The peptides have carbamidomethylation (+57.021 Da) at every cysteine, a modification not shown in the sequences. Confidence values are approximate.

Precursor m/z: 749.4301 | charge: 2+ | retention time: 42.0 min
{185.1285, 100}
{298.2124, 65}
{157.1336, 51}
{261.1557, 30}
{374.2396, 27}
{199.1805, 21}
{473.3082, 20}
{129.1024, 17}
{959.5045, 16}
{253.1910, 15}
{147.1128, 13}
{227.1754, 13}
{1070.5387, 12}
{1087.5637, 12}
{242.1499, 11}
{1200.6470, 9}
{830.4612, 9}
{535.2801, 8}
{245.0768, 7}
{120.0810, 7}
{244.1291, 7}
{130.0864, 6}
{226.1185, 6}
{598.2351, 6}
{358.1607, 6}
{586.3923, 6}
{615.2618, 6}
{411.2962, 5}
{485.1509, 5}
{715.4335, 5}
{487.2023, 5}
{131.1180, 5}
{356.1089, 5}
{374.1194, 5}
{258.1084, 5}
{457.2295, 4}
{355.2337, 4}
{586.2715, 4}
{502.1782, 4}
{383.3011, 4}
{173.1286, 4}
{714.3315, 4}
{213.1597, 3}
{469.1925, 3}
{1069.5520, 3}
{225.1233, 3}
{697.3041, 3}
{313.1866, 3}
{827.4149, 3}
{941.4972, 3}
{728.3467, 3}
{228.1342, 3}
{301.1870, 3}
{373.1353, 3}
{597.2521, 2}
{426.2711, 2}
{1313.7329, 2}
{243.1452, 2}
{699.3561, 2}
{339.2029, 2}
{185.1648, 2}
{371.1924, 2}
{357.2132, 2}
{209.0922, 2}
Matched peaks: {"y1-H2O": 129.1024, "y1-NH3": 130.0864, "y1": 147.1128, "a2": 157.1336, "b2": 185.1285, "int IV-CO": 185.1648, "int LL-CO": 199.1805, "int IV": 213.1597, "int LL": 227.1754, "int LN": 228.1342, "int LQ": 242.1499, "y2-H2O": 243.1452, "y2-NH3": 244.1291, "int ED": 245.0768, "int QE": 258.1084, "y2": 261.1557, "b3": 298.2124, "int LLQ": 355.2337, "int EDE-H2O": 356.1089, "y3-NH3": 357.2132, "int DEI": 358.1607, "int LQE": 371.1924, "int QED": 373.1353, "int EDE": 374.1194, "y3": 374.2396, "a4": 383.3011, "b4": 411.2962, "int DEIV": 457.2295, "y4": 473.3082, "int EDEI": 487.2023, "int QEDE": 502.1782, "y9-H2O++": 535.2801, "y5": 586.3923, "y6": 715.4335, "y7": 830.4612, "y8-H2O": 941.4972, "y8": 959.5045, "y9-H2O": 1069.5520, "y9-NH3": 1070.5387, "y9": 1087.5637, "y10": 1200.6470, "y11": 1313.7329}
Sequence: ALLLQEDEIVLNK 99%
Modified residues: none | Precursor mass error: +0.4 ppm | Explained intensity: 85% | Bonds covered: 11 of 12 | Protein: Phosphoenolpyruvate-protein phosphotransferase (ptsI, B6EJR1) | Measured neutral mass: 1496.846 Da | Residues whose order the peaks leave open: A1-L2

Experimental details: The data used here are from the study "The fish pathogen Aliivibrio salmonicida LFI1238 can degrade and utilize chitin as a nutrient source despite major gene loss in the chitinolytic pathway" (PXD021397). In terms of species, the sample is from Aliivibrio salmonicida LFI1238. Sample conditions: strain: LFI1238; medium: minimal medium with 1% beta-chitin as sole carbon source; time: mid-exponential phase. Proteolysis was carried out with trypsin. Data were collected with HCD fragmentation on Q Exactive.